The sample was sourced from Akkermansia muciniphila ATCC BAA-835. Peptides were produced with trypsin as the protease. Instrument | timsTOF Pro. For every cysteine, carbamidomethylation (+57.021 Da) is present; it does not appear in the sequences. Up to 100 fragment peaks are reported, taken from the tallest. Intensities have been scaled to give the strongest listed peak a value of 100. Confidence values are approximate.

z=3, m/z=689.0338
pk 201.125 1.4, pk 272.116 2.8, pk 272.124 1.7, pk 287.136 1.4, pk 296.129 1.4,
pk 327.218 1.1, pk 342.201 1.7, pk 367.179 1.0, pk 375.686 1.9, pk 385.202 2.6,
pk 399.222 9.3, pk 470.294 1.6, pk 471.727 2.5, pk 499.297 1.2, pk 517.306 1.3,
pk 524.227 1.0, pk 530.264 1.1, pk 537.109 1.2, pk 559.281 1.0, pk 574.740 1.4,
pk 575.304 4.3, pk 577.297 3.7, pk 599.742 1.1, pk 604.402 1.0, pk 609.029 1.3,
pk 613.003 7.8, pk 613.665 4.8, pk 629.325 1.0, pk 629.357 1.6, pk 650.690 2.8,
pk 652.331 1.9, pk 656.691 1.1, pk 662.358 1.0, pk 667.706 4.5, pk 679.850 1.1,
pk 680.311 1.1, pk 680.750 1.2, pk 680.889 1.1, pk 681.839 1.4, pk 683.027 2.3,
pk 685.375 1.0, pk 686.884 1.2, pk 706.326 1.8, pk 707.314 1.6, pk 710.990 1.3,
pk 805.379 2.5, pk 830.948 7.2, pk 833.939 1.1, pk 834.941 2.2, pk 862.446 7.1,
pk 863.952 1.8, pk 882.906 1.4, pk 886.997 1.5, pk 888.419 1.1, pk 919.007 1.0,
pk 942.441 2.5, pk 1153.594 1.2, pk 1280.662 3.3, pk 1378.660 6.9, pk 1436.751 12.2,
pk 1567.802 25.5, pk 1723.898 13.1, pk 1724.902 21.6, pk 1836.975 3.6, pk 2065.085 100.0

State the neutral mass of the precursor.
It is 2064.080 Da, since (m/z − 1.00728) × 3 gives that value.

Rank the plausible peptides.
DLIGVMGVKPIHVM(+15.99)SPAER - very high

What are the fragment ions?
  201.125 a2
  287.136 y2-NH3
  342.201 b3
  399.222 b4
  471.727 y8^2+
  559.281 y5
  575.304 y16^3+
  629.325 b6
  650.690 y18^3+
  683.027 prec-H2O^3+
  706.326 y6
  805.379 y7
  833.939 y15^2+
  862.446 y16^2+
  886.997 y17-CH4SO^2+
  919.007 y17^2+
  942.441 y8
  1280.662 y11
  1436.751 y13
  1567.802 y14
  1723.898 y16
  1724.902 y16 iso1
  1836.975 y17
  2065.085 prec